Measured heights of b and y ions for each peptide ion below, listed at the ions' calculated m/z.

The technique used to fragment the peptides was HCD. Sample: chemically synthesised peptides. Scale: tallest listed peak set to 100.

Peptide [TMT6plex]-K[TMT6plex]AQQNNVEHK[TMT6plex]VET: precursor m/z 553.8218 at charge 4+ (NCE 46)
120.066 2 y1+
294.218 5 b1++
329.736 16 b2++
393.766 33 b3++
421.750 2 y5++
457.795 33 b4++
503.284 4 b9+++
514.816 55 b5++
571.838 100 b6++
587.428 3 b1+
621.372 22 b7++
622.370 5 b10+++
685.893 22 b8++
705.434 12 y4+
754.423 2 b9++
786.524 3 b3+
842.493 6 y5+
914.582 1 b4+
971.536 3 y6+
1142.668 1 b6+

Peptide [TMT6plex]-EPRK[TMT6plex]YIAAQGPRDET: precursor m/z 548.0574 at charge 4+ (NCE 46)
120.066 13 y1+
306.687 7 b3++
323.880 3 b4+++
359.213 100 b1+
378.234 5 b5+++
415.929 4 b6+++
439.608 8 b7+++
456.266 2 b2+
463.287 12 b8+++
505.973 15 b9+++
524.980 15 b10+++
557.331 4 b11+++
566.848 4 b5++
611.006 12 y14+++
612.367 2 b3+
617.289 5 y5+
623.390 3 b6++
658.908 5 b7++
674.310 12 y6+
694.427 5 b8++
758.456 4 b9++
786.967 3 b10++
789.428 1 y12++
802.369 4 y7+
873.406 7 y8+
944.443 9 y9+
1057.527 3 y10+
1220.591 2 y11+

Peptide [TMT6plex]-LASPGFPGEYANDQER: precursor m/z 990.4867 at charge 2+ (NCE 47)
175.119 59 y1+
304.162 8 y2+
343.254 100 b1+
414.291 62 b2+
432.220 44 y3+
501.323 36 b3+
547.247 4 y4+
598.376 1 b4+
655.398 22 b5+
661.290 2 y5+
732.327 4 y6+
802.466 8 b6+
895.390 5 y7+
1081.454 2 y9+
1085.583 1 b9+
1178.507 3 y10+

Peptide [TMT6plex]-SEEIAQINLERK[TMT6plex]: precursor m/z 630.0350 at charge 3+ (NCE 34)
266.692 100 y2++
317.202 23 b1+
376.276 54 y1+
387.755 16 y4++
444.777 9 y5++
446.245 32 b2+
501.319 9 y6++
532.377 10 y2+
565.348 10 y7++
575.287 78 b3+
600.867 32 y8++
657.409 59 y9++
688.371 80 b4+
721.930 48 y10++
756.915 22 b11++
759.409 66 b5+
774.503 6 y4+
786.451 31 y11++
887.467 62 b6+
1000.551 12 b7+
1114.594 7 b8+
1200.726 6 y8+

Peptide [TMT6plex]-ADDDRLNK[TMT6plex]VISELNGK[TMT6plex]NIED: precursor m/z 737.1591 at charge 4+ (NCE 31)
531.261 75 b3+
605.672 38 b12+++
643.367 100 b13+++
681.381 38 b14+++
767.449 25 y16+++
805.792 88 y17+++
819.474 12 b16+++
857.488 12 b17+++
904.494 12 y6+
1018.537 12 y7+

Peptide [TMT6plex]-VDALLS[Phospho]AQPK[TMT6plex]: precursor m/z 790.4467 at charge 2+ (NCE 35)
329.239 9 b1+
376.276 11 y1+
444.266 25 b2+
473.328 48 y2+
515.303 15 b3+
601.387 4 y3+
628.387 14 b4+
672.424 5 y4+
741.471 100 b5+

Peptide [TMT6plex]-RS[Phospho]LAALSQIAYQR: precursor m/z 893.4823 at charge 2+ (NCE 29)
175.119 76 y1+
303.178 17 y2+
386.271 100 b1+
466.241 21 y3+
537.278 24 y4+
625.347 9 b9++
650.362 15 y5+
660.866 18 b10++
737.391 29 b4+
778.421 9 y6+
806.427 22 b12++
808.428 20 b5+
865.453 48 y7+
921.512 12 b6+
978.537 22 y8+
1049.574 26 y9+
1120.611 34 y10+
1233.695 49 y11+
1320.724 9 b10+
1400.693 12 y12+
1611.846 10 b12+

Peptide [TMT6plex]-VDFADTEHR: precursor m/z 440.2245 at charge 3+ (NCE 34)
156.593 7 y2++
175.119 24 y1+
271.638 11 y4++
312.178 46 y2+
329.151 7 y5++
329.239 10 b1+
364.670 2 y6++
441.220 17 y3+
444.266 100 b2+
542.268 24 y4+
591.334 48 b3+
657.295 24 y5+
662.371 10 b4+
728.332 4 y6+
777.398 10 b5+

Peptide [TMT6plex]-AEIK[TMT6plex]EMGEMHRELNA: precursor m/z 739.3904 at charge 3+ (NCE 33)
301.207 1 b1+
430.250 1 b2+
450.800 1 b4++
515.321 2 b5++
543.334 1 b3+
580.841 1 b6++
602.326 1 y5+
609.352 1 b7++
673.873 3 b8++
739.385 100 y6+
807.923 1 b10++
837.419 1 y12++
870.425 1 y7+
893.961 1 y13++
958.482 1 y14++
1056.489 1 y9+
1187.530 1 y10+
1316.572 1 y11+

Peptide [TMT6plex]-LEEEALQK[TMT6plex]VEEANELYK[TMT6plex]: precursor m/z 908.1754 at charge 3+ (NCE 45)
343.254 78 b1+
376.276 84 y1+
472.297 74 b2+
539.339 58 y2+
601.339 61 b3+
652.423 24 y3+
700.414 17 b8++
730.382 100 b4+
749.948 6 b9++
781.466 10 y4+
801.419 83 b5+
814.469 10 b10++
878.990 4 b11++
895.509 7 y5+
914.503 39 b6+
966.546 6 y6+
971.530 6 b13++
1042.562 21 b7+
1095.588 5 y7+
1224.631 4 y8+

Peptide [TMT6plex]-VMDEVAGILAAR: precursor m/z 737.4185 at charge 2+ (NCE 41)
175.119 74 y1+
246.156 11 y2+
317.193 9 y3+
329.239 51 b1+
430.277 11 y4+
460.279 14 b2+
543.361 4 y5+
575.306 57 b3+
600.383 12 y6+
671.420 16 y7+
704.349 56 b4+
770.488 27 y8+
803.417 33 b5+
874.454 20 b6+
899.531 63 y9+
931.476 100 b7+
1014.558 20 y10+
1044.560 25 b8+
1145.598 47 y11+
1157.644 7 b9+
1228.681 2 b10+

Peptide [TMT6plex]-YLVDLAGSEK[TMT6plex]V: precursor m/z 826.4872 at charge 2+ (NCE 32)
393.234 64 b1+
475.344 26 y2+
506.318 54 b2+
604.387 17 y3+
605.386 47 b3+
691.419 13 y4+
720.413 100 b4+
748.440 52 y5+
767.948 54 b10++
819.477 54 y6+
833.497 35 b5+
904.534 34 b6+
932.561 63 y7+
1047.588 47 y8+
1048.588 28 b8+
1146.657 28 y9+
1259.741 23 y10+

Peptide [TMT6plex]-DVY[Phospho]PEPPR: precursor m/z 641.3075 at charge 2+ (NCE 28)
175.119 8 y1+
272.172 3 y2+
345.197 13 b1+
369.224 100 y3+
444.266 4 b2+
595.320 6 y5+
687.295 10 b3+
838.349 2 y6+
913.391 60 b5+
937.418 7 y7+
1010.443 2 b6+

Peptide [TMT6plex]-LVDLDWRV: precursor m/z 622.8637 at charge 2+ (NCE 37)
274.187 2 y2+
343.254 22 b1+
442.323 10 b2+
460.267 100 y3+
557.350 33 b3+
564.324 3 b7++
670.434 6 b4+
688.378 8 y5+
785.461 68 b5+
803.405 2 y6+
971.540 2 b6+